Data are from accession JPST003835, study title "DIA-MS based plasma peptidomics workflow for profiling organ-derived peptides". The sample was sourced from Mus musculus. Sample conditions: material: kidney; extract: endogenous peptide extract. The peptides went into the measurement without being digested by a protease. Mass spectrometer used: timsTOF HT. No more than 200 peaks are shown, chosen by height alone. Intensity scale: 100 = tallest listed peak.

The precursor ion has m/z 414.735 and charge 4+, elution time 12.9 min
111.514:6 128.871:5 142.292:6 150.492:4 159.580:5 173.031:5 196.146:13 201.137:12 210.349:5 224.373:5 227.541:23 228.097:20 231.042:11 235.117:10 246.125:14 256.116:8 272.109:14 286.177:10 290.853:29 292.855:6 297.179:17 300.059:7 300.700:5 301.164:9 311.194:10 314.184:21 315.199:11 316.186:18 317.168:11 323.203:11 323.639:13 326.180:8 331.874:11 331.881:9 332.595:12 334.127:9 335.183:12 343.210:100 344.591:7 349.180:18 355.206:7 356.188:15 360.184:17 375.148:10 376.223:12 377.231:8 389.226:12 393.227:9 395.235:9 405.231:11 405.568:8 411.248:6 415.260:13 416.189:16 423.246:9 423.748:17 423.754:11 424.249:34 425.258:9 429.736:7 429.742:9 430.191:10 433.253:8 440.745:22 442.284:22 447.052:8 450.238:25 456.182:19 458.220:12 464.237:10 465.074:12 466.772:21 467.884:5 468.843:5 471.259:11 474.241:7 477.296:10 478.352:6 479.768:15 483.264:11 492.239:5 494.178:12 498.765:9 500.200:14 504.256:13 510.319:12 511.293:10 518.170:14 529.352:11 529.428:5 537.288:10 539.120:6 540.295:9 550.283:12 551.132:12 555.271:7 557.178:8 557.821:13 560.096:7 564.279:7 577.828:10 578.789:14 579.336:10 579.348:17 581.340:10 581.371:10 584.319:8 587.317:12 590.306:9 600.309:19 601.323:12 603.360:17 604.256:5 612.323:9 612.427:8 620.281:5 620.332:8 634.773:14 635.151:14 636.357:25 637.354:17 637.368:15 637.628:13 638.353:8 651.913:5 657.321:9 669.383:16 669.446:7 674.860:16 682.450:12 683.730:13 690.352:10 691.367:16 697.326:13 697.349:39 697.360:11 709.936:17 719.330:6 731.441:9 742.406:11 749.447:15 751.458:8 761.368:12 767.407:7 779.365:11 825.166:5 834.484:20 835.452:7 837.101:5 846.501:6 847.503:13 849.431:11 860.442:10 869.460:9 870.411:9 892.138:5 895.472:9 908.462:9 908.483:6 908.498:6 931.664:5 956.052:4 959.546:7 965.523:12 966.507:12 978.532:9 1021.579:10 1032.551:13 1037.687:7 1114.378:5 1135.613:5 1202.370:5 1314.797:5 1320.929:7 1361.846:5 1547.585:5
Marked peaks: 343.210 -> y3, 442.284 -> y4, 579.336 -> y5, 636.357 -> y6, 749.447 -> y7, 846.501 -> y8, 423.748 -> y8^2, 1032.551 -> y10, 674.860 -> y13^2, 326.180 -> y3-17, 425.258 -> y4-17, 479.768 -> y9-17^2
Ranking:
#1 LPPKSTGEPLGHVPAR | 0.99
Elemental formula: C74H122N22O21; Matched intensity: 13%; Bonds covered: 8 of 15; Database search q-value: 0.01; From protein: Lipoma-preferred partner homolog (Lpp, Q8BFW7); Residues: 7-22; Taxon: Mus musculus; Precursor neutral mass: 1654.911 Da; Stretches of unproven order: L1-P3, K4-T6, G7-E8, P14-R16